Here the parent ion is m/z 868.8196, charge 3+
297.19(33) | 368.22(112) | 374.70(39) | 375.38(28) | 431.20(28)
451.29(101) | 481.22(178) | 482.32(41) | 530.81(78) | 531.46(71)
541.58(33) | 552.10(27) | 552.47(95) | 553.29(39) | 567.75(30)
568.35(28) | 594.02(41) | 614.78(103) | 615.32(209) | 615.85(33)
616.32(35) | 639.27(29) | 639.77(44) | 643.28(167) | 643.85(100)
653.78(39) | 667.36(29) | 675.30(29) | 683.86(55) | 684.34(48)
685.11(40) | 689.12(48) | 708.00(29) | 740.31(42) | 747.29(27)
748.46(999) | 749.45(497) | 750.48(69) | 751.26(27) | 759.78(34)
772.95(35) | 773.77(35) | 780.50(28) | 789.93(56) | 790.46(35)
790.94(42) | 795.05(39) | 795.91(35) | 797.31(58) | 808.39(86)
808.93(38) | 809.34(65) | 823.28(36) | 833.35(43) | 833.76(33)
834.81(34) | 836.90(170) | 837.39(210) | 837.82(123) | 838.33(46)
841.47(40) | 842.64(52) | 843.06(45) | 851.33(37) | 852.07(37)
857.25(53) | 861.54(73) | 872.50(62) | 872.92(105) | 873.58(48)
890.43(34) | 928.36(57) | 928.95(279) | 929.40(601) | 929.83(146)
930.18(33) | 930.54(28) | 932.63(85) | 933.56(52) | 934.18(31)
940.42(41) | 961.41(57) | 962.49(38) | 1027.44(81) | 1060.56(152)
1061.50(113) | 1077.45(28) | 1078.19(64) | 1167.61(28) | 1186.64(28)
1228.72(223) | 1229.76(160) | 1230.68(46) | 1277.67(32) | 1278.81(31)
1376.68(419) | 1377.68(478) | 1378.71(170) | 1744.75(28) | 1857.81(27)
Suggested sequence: [+304.2071]-EAWAQAVGC[+57.0215]VPQAALPVTK[+304.2071] (99%)
Modified residues: a TMTpro tag on the N-terminus, carbamidomethylation on C9 and a TMTpro tag on K19; Chemical formula: C105[13C]14H192N26[15N]4O32S; Error: -0.8 ppm; Bonds covered: 10 of 18; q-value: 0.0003; Protein match: Xylulose kinase (KY5_2521, A0A291Q752); Protein's organism: Streptomyces formicae; Order not fixed by the main ion series: E1-Q5, G8-C9, P11-A13, P16-V17
Annotated peaks: {"y4++": 374.70, "y1": 451.29, "b6++": 481.22, "y2": 552.47, "y2 M+1": 553.29, "y9++": 615.32, "b9++": 639.27, "y4": 748.46, "y4 M+1": 749.45, "y12++": 772.95, "b13++": 837.39, "y5": 861.54, "b14++": 872.92, "b5": 890.43, "b15++": 929.40, "y6": 932.63, "y6 M+1": 933.56, "b6": 961.41, "b6 M+1": 962.49, "b17++": 1027.44, "b7": 1060.56, "b7 M+1": 1061.50, "y9": 1228.72, "y9 M+1": 1229.76, "b9": 1277.67, "b9 M+1": 1278.81, "b10": 1376.68}

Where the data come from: Sample from Streptomyces formicae. Sample details: material: whole-cell biomass; medium: SFM agar; time: 5 days growth. Proteins were cut into peptides with trypsin. Instrument: Orbitrap Eclipse; fragmentation: CID. Fragment tolerance: 0.5 m/z.